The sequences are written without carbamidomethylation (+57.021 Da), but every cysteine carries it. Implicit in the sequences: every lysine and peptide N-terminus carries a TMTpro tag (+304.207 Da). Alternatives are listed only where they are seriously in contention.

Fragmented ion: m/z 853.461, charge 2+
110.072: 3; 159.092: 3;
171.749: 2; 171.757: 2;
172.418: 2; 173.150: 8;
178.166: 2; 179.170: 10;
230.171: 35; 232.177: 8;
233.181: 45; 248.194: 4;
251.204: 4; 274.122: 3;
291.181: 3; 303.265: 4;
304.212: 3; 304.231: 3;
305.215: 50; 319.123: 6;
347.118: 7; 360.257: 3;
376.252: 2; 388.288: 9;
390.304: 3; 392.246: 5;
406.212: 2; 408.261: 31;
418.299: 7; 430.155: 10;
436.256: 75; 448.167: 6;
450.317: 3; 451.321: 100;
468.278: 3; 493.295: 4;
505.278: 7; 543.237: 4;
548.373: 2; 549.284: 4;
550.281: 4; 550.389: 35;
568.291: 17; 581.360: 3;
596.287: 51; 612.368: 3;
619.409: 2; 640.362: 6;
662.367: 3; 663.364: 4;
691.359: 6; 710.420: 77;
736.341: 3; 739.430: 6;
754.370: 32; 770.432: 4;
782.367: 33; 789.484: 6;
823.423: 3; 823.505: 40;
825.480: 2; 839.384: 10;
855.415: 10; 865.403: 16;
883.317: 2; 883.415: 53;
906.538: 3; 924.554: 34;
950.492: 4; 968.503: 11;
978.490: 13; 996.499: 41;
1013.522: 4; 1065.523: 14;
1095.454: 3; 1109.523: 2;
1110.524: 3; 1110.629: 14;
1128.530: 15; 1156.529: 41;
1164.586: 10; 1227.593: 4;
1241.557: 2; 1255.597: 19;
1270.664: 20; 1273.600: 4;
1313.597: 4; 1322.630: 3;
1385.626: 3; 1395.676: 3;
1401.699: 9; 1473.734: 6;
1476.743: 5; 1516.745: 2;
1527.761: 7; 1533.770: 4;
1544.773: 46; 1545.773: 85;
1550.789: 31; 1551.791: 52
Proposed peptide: MCWTLCVK
Estimated confidence: confident
Formula: C63[13C]14H126N14[15N]4O18S3
Calculated mass: 1704.9011 Da
Matched intensity: 60%
Backbone bonds with an ion: 7 of 7
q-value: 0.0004
Protein match: Switch-associated protein 70 (SWAP70, Q9UH65)
Location: 93-100
Taxon: Homo sapiens
Observed mass: 1704.907 Da
Order taken from the database: none
Matched peaks:
  159.092 immonium W
  274.122 internal LC
  305.215 cleaved tag
  319.123 internal CW-28
  347.118 internal CW
  408.261 a(1)
  430.155 internal CWT-18
  436.256 b(1)
  448.167 internal CWT
  451.321 y(1)
  550.389 y(2)
  568.291 a(2)
  596.287 b(2)
  710.420 y(3)
  754.370 a(3)
  782.367 b(3)
  823.505 y(4)
  855.415 a(4)
  865.403 b(4)-18
  883.415 b(4)
  906.538 y(5)-18
  924.554 y(5)
  968.503 a(5)
  978.490 b(5)-18
  996.499 b(5)
  1110.629 y(6)
  1128.530 a(6)
  1156.529 b(6)
  1255.597 b(7)
  1270.664 y(7)

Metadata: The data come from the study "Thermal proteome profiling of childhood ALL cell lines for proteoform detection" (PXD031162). Sampled organism(s): Homo sapiens. Experimental condition: material: cells; health: childhood B cell precursor acute lymphoblastic leukemia; extract: soluble protein after heat treatment; fraction: 56. Digestion enzyme: trypsin. For these measurements the instrument was Q Exactive HF and fragmentation was done by HCD.